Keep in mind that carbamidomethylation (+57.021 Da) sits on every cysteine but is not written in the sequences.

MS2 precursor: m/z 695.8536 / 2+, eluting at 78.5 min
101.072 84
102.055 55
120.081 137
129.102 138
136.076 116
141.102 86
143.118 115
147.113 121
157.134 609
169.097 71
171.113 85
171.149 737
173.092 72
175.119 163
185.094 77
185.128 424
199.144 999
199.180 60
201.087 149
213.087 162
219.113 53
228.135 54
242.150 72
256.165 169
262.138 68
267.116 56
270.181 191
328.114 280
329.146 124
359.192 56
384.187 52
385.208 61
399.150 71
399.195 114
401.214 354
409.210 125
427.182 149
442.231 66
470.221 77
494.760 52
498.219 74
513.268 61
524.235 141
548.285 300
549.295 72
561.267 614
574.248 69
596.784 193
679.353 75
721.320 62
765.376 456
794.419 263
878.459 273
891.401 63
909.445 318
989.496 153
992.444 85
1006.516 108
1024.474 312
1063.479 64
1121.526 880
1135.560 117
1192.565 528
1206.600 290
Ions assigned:
* 175.119 = y(1)
* 401.214 = y(3)
* 548.285 = y(4)
* 794.419 = y(6)
* 909.445 = y(7)
* 1024.474 = y(8)
* 1121.526 = y(9)
* 561.267 = y(9)++
* 1192.565 = y(10)
* 596.784 = y(10)++
* 199.144 = b(2)
* 270.181 = b(3)
* 384.187 = y(3)-NH3
* 171.149 = a(2)
* 141.102 = internal AP-CO
* 143.118 = internal VA-CO
* 169.097 = internal AP
* 171.113 = internal VA
* 185.094 = internal PD-CO
* 213.087 = internal PD
* 328.114 = internal PDD
* 399.150 = internal APDD
* 427.182 = internal PDDV
* 574.248 = internal PDDVF
* 721.320 = internal PDDVFF
* 102.055 = E immonium
* 120.081 = F immonium
Match: VVAPDDVFFPER (almost certain, 99%)
Modifications: none
Chemical formula: C65H95N15O19
Calculated monoisotopic mass: 1389.6929 Da
Matched intensity: 60%
Bonds covered: 8 of 11
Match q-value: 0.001
Observed mass: 1389.693 Da
Residues whose order the peaks leave open: V7-F8, P10-E11

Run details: Material from Methylocystis hydrogenophila was analysed. Conditions of this sample: strain: SC2; material: cells. Proteolysis: trypsin. Run on Q Exactive.